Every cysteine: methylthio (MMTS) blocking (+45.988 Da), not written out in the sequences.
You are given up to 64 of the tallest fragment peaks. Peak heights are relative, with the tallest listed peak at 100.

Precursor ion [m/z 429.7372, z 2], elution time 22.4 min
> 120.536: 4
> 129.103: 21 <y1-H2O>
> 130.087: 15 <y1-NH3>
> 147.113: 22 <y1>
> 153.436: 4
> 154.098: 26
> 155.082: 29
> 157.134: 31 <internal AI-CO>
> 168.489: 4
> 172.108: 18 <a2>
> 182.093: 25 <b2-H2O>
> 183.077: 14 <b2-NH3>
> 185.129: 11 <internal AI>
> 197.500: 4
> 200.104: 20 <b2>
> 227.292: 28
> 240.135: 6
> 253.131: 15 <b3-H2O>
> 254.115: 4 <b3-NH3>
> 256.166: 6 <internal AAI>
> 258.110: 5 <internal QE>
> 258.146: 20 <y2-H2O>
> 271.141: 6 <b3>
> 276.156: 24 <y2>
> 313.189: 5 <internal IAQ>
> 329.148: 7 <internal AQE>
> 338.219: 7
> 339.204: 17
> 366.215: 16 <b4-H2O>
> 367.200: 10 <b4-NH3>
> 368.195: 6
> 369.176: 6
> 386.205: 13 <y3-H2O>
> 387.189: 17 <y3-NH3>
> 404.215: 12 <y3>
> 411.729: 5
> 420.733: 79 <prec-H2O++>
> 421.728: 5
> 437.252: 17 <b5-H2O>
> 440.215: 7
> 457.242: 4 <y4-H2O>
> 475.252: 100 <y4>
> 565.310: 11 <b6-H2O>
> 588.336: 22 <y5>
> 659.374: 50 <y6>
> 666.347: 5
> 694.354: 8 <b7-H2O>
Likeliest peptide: QAAIAQEK
Certainty: 99%
Chemical formula: C36H63N11O13
Precursor mass error: -1.0 ppm
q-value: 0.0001
Neutral mass: 857.460 Da

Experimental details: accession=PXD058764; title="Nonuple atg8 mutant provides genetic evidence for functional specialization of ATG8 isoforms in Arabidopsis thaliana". The sample analysed here came from Arabidopsis thaliana. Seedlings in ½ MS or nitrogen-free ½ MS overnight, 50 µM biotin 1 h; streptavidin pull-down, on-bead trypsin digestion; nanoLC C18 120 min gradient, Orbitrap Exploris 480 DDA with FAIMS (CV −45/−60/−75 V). The sample: strain: Col-0; material: seedlings, 7-day-old; extract: streptavidin pull-down of biotinylated proteins, on-bead trypsin digest. Protein cleavage by trypsin. Mass spectrometer Orbitrap Exploris 480, fragmentation HCD.